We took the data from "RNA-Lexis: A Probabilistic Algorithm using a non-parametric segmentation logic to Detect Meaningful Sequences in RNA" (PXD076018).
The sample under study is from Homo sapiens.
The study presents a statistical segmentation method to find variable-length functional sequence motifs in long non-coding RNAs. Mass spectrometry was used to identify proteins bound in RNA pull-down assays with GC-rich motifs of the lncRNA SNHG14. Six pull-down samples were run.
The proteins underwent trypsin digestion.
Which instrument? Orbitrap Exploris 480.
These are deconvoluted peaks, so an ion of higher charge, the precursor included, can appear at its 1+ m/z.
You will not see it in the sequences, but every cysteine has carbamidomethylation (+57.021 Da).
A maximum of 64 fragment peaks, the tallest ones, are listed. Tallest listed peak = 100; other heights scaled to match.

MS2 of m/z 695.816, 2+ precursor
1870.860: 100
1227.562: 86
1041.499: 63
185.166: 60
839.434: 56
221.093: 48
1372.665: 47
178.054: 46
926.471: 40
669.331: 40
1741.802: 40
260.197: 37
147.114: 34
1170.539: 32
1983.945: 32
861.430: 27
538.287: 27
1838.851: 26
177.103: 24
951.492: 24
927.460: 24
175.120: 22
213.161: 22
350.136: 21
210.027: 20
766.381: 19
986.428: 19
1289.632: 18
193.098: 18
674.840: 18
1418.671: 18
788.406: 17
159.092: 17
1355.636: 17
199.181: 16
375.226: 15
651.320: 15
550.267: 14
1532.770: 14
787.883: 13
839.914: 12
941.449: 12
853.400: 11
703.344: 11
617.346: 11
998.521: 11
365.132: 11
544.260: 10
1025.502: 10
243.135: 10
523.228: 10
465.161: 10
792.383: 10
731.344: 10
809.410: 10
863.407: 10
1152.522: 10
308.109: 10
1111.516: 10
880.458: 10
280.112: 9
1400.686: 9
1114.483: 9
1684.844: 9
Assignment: YGEDSGLMYDLK
Match probability: 99%
Modifications: none | Chemical formula: C61H91N13O22S | Theoretical neutral mass: 1389.6122 Da | Bonds covered: 10 of 11 | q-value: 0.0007 | Order not fixed by the main ion series: G6-L7
What each peak is:
m/z 1227.562: y11+
m/z 1041.499: y9+
m/z 839.434: y7+
m/z 221.093: b2+
m/z 926.471: y8+
m/z 669.331: y5+
m/z 260.197: y2+
m/z 147.114: y1+
m/z 1170.539: y10+
m/z 538.287: y4+
m/z 350.136: b3+
m/z 193.098: a2+
m/z 375.226: y3+
m/z 651.320: y5-H2O+
m/z 523.228: internal-LMYD
m/z 465.161: b4+
m/z 1152.522: y10-H2O+